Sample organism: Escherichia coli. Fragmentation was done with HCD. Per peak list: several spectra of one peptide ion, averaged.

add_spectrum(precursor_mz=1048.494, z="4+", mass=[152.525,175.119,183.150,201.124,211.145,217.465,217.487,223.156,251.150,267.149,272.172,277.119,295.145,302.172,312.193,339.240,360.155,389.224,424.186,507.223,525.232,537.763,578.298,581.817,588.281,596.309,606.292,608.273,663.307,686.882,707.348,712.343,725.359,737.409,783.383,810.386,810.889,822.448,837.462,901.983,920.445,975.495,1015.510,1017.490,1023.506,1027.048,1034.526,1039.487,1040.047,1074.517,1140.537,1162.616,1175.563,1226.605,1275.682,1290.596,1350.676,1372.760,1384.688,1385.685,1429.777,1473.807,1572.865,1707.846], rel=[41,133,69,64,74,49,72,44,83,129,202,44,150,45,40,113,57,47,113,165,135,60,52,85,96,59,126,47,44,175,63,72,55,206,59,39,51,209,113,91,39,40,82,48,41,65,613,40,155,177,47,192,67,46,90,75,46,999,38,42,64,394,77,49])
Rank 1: VASGEAGGITQHIGAYHVETEN[Deamidated]GM[Oxidation]ITFLDTPGHAAFTSMR, toss-up
Assigned peaks: 175.119 (y1), 537.763 (y10(2+)), 588.281 (y11(2+)), 712.343 (y6), 783.383 (y7), 920.445 (y8), 1074.517 (y10), 1140.537 (b23(2+)), 1175.563 (y11), 1290.596 (y12), 1385.685 (y13-18)